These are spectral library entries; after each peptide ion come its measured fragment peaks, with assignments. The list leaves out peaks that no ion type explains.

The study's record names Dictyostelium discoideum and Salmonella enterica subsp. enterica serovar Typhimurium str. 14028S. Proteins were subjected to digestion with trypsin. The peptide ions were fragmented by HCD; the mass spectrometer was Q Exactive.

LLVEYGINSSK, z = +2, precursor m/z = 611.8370
  129.102	15 <y1-H2O>
  130.086	7 <y1-NH3>
  136.075	27 <Imm-Y>
  147.112	11 <y1>
  185.164	12 <LV-CO internal>
  199.179	100 <a2>
  201.122	18 <VE-CO internal>
  213.159	8 <LV internal>
  227.174	84 <b2>
  229.117	21 <VE internal>
  265.117	9 <EY-CO internal>
  293.111	7 <EY internal>
  321.177	8 <y3>
  326.241	9 <b3>
  435.218	24 <y4>
  548.300	7 <y5>
  605.322	31 <y6>
  768.384	57 <y7>
  879.413	11 <y8-H2O>
  880.403	6 <y8-NH3>
  897.425	44 <y8>
  996.495	55 <y9>
  1109.578	7 <y10>
Confidence in the match: near certain

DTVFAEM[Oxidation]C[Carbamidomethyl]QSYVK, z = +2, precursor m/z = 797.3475
  101.071	4 <Imm-Q>
  120.080	27 <Imm-F>
  129.102	12 <y1-H2O>
  130.086	12 <y1-NH3>
  147.112	29 <y1>
  189.086	16 <a2>
  191.117	6 <FA-CO internal>
  199.071	28 <b2-H2O>
  201.123	4 <TV internal>
  217.082	34 <b2>
  219.113	8 <FA internal>
  219.148	7 <VF-CO internal>
  246.180	18 <y2>
  247.144	5 <VF internal>
  298.139	100 <b3-H2O>
  316.148	32 <b3>
  409.244	4 <y3>
  496.274	21 <y4>
  639.770	14 <y10²⁺>
  784.355	17 <y6>
  931.392	23 <y7>
  1060.435	26 <y8>
  1067.477	29 <y9-CH4SO>
  1131.475	41 <y9>
  1278.537	30 <y10>
Confidence in the match: near certain

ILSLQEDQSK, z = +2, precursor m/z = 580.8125
  101.071	14 <Imm-Q>
  129.102	50 <y1-H2O>
  130.086	25 <y1-NH3>
  147.113	39 <y1>
  173.128	26 <LS-CO internal>
  199.180	97 <a2>
  201.123	16 <LS internal>
  227.175	36 <b2>
  234.145	15 <y2>
  362.206	13 <y3>
  477.228	20 <y4>
  717.301	16 <y6-NH3>
  734.330	23 <y6>
  847.409	14 <y7>
  934.445	100 <y8>
  1047.526	19 <y9>
Confidence in the match: near certain

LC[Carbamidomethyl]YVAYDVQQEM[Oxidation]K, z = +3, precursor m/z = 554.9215
  129.102	24 <y1-H2O>
  136.075	100 <Imm-Y>
  147.112	23 <y1>
  274.121	23 <b2>
  294.146	14 <y2>
  423.170	11 <C[Carbamidomethyl]YV internal>
  437.183	22 <b3>
  536.251	11 <b4>
  607.287	10 <b5>
  662.280	14 <y5-NH3>
  679.302	13 <y5>
Confidence in the match: near certain

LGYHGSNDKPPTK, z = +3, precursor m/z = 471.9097
  110.071	73 <Imm-H>
  129.102	100 <y1-H2O>
  130.086	38 <y1-NH3>
  136.075	41 <Imm-Y>
  147.113	44 <y1>
  171.112	8 <b2>
  221.635	7 <y4²⁺>
  345.212	21 <y3>
  358.147	17 <GYH internal>
  424.253	7 <y4-H2O>
  434.209	25 <y12³⁺>
  442.265	79 <y4>
  531.760	7 <y10-H2O²⁺>
  540.776	39 <y10²⁺>
  650.813	29 <y12²⁺>
  844.349	11 <b8>
  943.475	7 <y9>
Confidence in the match: near certain